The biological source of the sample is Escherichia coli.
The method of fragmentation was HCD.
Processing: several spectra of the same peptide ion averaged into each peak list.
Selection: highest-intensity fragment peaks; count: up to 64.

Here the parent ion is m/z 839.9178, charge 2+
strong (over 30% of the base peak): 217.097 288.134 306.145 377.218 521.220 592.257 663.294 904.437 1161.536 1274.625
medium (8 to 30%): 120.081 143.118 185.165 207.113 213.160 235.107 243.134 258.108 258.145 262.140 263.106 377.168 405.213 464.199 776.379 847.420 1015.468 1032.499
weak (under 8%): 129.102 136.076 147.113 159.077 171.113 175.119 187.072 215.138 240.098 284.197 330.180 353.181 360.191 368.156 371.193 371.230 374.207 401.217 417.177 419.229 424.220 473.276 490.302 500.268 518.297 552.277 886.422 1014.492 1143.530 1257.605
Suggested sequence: FSAVLEQGAIAAGSDDK
Conf.: 70%
Runners-up: FSAVLEQGAIAAGSDN[Deamidated]K (prob. 20%)
Peak assignments (top candidate): imm. F 120.081; y1-H2O 129.102; int AV-CO 143.118; y1 147.113; int SA 159.077; int AV 171.113; int VL-CO 185.165; a2 207.113; int VL 213.160; int LE-CO 215.138; b2-H2O 217.097; b2 235.107; int EQ-H2O 240.098; int LE 243.134; int EQ 258.108; int SAV 258.145; y2 262.140; int AVL 284.197; b3-H2O 288.134; b3 306.145; int LEQ-H2O 353.181; int LEQ 371.193; int SAVL 371.230; y3 377.168; a4 377.218; b4 405.213; y4 464.199; a5 490.302; b5 518.297; y5 521.220; y6 592.257; y7 663.294; y8 776.379; y9 847.420; y10 904.437; y11-H2O 1014.492; y11-NH3 1015.468; y11 1032.499; y12-H2O 1143.530; y12 1161.536; y13-NH3 1257.605; y13 1274.625